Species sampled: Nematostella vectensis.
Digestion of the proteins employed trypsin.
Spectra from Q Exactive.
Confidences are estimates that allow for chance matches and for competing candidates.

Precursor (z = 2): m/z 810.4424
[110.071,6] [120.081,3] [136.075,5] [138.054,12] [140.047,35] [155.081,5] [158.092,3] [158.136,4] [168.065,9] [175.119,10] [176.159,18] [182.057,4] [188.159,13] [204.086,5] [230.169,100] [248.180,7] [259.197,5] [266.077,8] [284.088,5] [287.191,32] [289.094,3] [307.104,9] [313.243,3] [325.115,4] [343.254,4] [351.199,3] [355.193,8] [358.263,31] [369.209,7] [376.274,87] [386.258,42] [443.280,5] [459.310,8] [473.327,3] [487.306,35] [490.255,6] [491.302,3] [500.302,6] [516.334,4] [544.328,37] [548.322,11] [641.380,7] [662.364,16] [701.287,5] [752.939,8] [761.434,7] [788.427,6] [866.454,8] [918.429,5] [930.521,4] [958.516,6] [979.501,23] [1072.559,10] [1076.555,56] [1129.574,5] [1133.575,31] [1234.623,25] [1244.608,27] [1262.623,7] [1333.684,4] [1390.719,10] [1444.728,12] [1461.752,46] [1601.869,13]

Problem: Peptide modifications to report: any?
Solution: Yes: a TMT 6/10/11-plex tag on the N-terminus, oxidation on P6 and a TMT 6/10/11-plex tag on K12.

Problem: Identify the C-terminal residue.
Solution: It is lysine (K).

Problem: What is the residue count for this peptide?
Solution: The peptide is 12 residues long.

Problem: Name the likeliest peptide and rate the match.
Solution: [TMT6plex]-GVTGPP[Oxidation]GFNGDK[TMT6plex]
Match confidence: 90%

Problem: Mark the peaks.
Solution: 376.274 -> y1+ +K[TMT6plex], 491.302 -> y2+ +D, 548.322 -> y3+ +G, 662.364 -> y4+ +N, 866.454 -> y6+ +GF, 979.501 -> y7+ +P[Oxidation], 490.255 -> y7++, 1076.555 -> y8+ +P, 1133.575 -> y9+ +G, 1234.623 -> y10+ +T, 1333.684 -> y11+ +V, 287.191 -> b1+ +[TMT6plex]-G, 386.258 -> b2+ +V, 487.306 -> b3+ +T, 544.328 -> b4+ +G, 641.380 -> b5+ +P, 958.516 -> b8+ +P[Oxidation]GF, 1072.559 -> b9+ +N, 1129.574 -> b10+ +G, 1244.608 -> b11+ +D, 259.197 -> a1+, 358.263 -> a2+, 459.310 -> a3+, 516.334 -> a4+, 930.521 -> a8+, 155.081 -> internal-GP, 120.081 -> immonium F, 230.169 -> whole tag

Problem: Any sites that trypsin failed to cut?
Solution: No site was missed.

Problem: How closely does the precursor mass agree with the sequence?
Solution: Calc. m/z 810.4433, error -1.1 ppm.

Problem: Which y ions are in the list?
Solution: y1, y2, y3, y4, y6, y7, y8, y9, y10 and y11.

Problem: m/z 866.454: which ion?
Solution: m/z 866.454, ion y6+, the last 6 residues (GFNGDK), charge 1+.